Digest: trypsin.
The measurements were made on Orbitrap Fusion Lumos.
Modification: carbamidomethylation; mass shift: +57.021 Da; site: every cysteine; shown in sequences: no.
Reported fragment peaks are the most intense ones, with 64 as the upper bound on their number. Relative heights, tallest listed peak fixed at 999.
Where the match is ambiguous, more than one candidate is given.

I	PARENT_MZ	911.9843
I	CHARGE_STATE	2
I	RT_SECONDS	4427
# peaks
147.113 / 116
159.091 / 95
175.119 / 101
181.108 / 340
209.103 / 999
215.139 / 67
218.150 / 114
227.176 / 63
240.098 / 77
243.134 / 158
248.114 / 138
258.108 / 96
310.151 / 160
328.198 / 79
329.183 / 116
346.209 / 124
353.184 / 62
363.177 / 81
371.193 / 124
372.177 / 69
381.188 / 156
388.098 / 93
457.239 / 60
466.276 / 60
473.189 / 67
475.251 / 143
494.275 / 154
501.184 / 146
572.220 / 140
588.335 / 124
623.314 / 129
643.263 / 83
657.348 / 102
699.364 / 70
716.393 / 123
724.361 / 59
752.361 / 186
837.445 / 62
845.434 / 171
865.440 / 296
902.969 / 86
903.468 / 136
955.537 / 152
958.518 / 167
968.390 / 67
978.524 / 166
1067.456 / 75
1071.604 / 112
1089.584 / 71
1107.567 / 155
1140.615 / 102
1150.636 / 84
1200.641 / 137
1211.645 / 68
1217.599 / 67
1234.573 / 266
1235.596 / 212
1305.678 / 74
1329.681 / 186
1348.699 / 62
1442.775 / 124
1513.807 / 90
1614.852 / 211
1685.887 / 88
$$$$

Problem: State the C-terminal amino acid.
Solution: It is lysine (K).

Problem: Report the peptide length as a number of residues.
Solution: Peptide length = 16 residues.

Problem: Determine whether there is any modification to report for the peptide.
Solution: None.

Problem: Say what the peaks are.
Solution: 147.113 [y1] | 181.108 [a2] | 209.103 [b2] | 215.139 [internal-LE-CO] | 218.150 [y2] | 227.176 [internal-LL] | 240.098 [internal-EQ-H2O] | 243.134 [internal-LE] | 258.108 [internal-EQ] | 310.151 [b3] | 328.198 [y3-H2O] | 329.183 [y3-NH3] | 346.209 [y3] | 353.184 [internal-LEQ-H2O] | 363.177 [b4-H2O] | 371.193 [internal-LEQ] | 372.177 [internal-LEE] | 381.188 [b4] | 457.239 [y4-H2O] | 466.276 [a5] | 475.251 [y4] | 494.275 [b5] | 588.335 [y5] | 623.314 [b6] | 699.364 [y6-NH3] | 716.393 [y6] | 724.361 [a7] | 752.361 [b7] | 837.445 [a8] | 845.434 [y7] | 865.440 [b8] | 902.969 [prec-H2O 2+] | 903.468 [prec-NH3 2+] | 958.518 [y8] | 978.524 [b9] | 1071.604 [y9] | 1107.567 [b10] | 1200.641 [y10] | 1329.681 [y11] | 1348.699 [b12] | 1442.775 [y12] | 1513.807 [y13] | 1614.852 [y14] | 1685.887 [y15]

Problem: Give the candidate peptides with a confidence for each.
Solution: HATALEELLEQLEQAK - 99%

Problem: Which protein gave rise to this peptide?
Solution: Myosin-10 (MYH10, A0A6J2FNI1), residues 1268 to 1283.

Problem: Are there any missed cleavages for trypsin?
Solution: No missed sites.

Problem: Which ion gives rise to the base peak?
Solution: m/z 209.103: b2, the first 2 residues (HA), charge 1+.